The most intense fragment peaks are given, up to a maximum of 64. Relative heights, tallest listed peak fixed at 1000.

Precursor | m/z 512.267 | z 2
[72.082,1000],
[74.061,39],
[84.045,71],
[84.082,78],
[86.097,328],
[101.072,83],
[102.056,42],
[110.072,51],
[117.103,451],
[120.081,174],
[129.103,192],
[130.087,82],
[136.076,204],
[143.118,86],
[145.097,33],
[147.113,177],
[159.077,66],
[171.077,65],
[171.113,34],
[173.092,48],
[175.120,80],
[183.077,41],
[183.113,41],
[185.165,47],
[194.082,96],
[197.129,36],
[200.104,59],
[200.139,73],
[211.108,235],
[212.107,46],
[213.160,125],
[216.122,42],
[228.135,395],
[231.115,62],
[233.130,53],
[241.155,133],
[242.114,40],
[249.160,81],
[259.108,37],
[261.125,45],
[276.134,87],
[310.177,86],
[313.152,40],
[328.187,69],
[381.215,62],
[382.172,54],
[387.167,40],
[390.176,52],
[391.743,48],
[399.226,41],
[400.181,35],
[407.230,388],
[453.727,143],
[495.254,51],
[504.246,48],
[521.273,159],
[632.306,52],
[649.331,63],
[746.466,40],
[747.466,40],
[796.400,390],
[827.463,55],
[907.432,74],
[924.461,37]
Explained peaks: 147.113 (y1+ +K); 310.177 (y2+ +Y); 407.230 (y3+ +P); 521.273 (y4+ +N); 649.331 (y5+ +Q); 796.400 (y6+ +F); 924.461 (y7+ +Q); 228.135 (b2+ +VQ); 129.103 (y1-H2O+); 130.087 (y1-NH3+); 504.246 (y4-NH3+); 632.306 (y5-NH3+); 907.432 (y7-NH3+); 211.108 (b2-NH3+); 200.139 (a2+); 233.130 (internal-PY-CO); 261.125 (internal-PY); 276.134 (internal-QF); 390.176 (internal-FQN); 72.082 (imm V); 84.045 (imm Q-NH3); 84.082 (imm K-NH3); 101.072 (imm Q); 120.081 (imm F); 136.076 (imm Y)
Shortlist: {"VQFQNPYK": "99%"}
Share of listed intensity explained: 59%; Bonds covered: 7 of 7; Protein's organism: Ectocarpus siliculosus; Residues whose order the peaks leave open: none

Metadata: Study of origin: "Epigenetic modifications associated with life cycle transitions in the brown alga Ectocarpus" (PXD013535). The material is from Ectocarpus siliculosus. Digested with trypsin. Acquired on Q Exactive HF-X with HCD.